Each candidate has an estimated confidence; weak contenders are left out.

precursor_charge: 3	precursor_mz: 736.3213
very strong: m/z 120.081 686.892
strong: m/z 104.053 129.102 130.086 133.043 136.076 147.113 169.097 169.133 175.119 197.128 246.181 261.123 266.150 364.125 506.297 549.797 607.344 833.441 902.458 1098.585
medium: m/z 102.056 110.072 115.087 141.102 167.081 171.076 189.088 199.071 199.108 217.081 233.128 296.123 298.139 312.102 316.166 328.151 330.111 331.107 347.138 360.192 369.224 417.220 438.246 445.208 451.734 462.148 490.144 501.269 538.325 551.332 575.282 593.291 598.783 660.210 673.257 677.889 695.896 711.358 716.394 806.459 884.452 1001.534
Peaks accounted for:
- F immonium, 120.08
- int(PA), 169.10
- y4, 506.30
- int(PV-CO), 169.13
- y1, 147.11
- y10-H3PO4, 1098.59
- C(cam) immonium, 133.04
- y7, 833.44
- y1-H2O, 129.10
- y1-NH3, 130.09
- int(PY), 261.12
- y5, 607.34
- int(PV), 197.13
- y10-H3PO4²⁺, 549.80
- y2, 246.18
- int(PVS[Phospho]), 364.13
- y8-H3PO4, 902.46
- Y immonium, 136.08
- M immonium, 104.05
- b3-H2O, 330.11
- int(PA-CO), 141.10
- int(PAF), 316.17
- y9-H3PO4, 1001.53
- b2-H2O, 199.07
- a1, 102.06
- y10²⁺, 598.78
- int(PYV), 360.19
- y7²⁺, 417.22
- b2, 217.08
- int(PY-CO), 233.13
- y8-H3PO4²⁺, 451.73
- b4-H2O, 490.14
- y9-H3PO4²⁺, 501.27
- a2, 189.09
- int(TP), 199.11
- int(PET), 328.15
Candidate: ESMC[Carbamidomethyl]STPAFPVS[Phospho]PETPYVK
P(correct): 99%
Other contenders: -
PTMs: carbamidomethylation on C4 and phosphorylation on S12 | Calculated monoisotopic mass: 2205.9364 Da | From protein: Tensin-3 (TNS3, Q68CZ2) | Residues: 839-857 | Observed mass: 2205.942 Da

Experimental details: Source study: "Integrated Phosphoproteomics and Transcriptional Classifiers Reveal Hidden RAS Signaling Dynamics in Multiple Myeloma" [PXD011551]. The origin of the sample is Homo sapiens. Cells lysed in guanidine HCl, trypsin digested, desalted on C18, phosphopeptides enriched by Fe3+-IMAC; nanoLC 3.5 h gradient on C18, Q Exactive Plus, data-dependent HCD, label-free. The sample: health: multiple myeloma; strain: MM.1S; extract: phosphopeptide enrichment (Fe3+-IMAC). The peptides result from digestion with trypsin. Recorded with HCD fragmentation (instrument: Q Exactive Plus).